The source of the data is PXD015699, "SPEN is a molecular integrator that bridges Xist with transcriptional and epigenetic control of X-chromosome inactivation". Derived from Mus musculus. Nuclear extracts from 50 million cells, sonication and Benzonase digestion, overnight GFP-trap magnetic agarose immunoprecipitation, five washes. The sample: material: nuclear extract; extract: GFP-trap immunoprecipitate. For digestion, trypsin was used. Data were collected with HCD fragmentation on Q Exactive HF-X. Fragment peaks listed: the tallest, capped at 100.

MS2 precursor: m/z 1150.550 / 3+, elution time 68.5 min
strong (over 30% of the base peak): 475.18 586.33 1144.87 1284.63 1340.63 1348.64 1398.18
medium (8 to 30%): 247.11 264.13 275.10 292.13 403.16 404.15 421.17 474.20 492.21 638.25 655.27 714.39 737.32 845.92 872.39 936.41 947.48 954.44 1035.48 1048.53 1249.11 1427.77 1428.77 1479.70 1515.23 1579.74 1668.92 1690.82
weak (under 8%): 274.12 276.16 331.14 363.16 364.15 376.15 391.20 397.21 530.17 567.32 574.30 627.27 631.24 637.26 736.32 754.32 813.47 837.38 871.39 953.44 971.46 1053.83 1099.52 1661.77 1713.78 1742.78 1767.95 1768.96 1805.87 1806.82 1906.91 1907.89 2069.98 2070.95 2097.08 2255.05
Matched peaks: a2 264.13 | b2-H2O 274.12 | b2-NH3 275.10 | y2 276.16 | b2 292.13 | int YEA 364.15 | int YVQ 391.20 | b3-H2O 403.16 | b3-NH3 404.15 | b3 421.17 | b4-H2O 474.20 | b4-NH3 475.18 | b4 492.21 | y10²⁺ 574.30 | b5-H2O 637.26 | b5-NH3 638.25 | b5 655.27 | b6-H2O 736.32 | b6-NH3 737.32 | y15²⁺ 845.92 | b8-NH3 936.41 | y8 947.48 | b8 953.44 | y18²⁺ 1035.48 | y9 1048.53 | y19²⁺ 1099.52 | precursor-NH3³⁺ 1144.87 | y22²⁺ 1249.11 | y23²⁺ 1284.63 | y24²⁺ 1348.64 | y25²⁺ 1398.18 | b26²⁺ 1479.70 | y27²⁺ 1515.23 | y28²⁺ 1579.74 | y15 1690.82 | b15-NH3 1742.78 | y16 1805.87 | y17 1906.91 | y18 2069.98 | y20 2255.05
Proposed peptide: QYEAYVQALEGKYTDLNSNDVTGLRESEEK [0.99]
Mods: none; Molecular formula: C148H229N39O56; Calculated monoisotopic mass: 3448.6270 Da; Explained intensity: 70%; Bonds covered: 18 of 29; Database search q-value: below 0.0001